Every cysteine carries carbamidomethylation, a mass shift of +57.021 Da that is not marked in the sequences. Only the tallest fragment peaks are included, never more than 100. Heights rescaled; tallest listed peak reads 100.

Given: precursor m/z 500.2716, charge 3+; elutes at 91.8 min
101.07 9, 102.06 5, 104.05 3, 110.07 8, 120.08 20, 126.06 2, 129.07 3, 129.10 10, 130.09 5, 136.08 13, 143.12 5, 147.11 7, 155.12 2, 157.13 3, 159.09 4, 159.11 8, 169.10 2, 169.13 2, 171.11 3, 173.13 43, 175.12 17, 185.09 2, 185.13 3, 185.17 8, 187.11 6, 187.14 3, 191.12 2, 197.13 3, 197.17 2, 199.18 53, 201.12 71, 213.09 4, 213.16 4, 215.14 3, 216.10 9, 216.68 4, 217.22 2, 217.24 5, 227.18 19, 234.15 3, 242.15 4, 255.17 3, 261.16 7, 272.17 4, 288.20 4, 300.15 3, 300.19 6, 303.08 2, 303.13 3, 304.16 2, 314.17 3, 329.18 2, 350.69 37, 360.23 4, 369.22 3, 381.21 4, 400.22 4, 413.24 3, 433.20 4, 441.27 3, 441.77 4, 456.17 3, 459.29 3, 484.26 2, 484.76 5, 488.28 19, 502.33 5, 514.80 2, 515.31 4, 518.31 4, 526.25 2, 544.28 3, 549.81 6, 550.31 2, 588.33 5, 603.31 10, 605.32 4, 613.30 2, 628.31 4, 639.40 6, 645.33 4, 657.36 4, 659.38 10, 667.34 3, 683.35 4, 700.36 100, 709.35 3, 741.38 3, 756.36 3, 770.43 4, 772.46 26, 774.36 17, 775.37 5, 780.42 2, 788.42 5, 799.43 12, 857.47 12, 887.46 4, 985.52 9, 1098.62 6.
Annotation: no ion series assigned
Candidate sequences: no reliable match
Measured neutral mass: 1497.793 Da

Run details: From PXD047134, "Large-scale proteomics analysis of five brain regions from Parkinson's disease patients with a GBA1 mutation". The sample was taken from Homo sapiens. Digestion was done with trypsin. The measurements used Q Exactive HF as the mass spectrometer and HCD for fragmentation.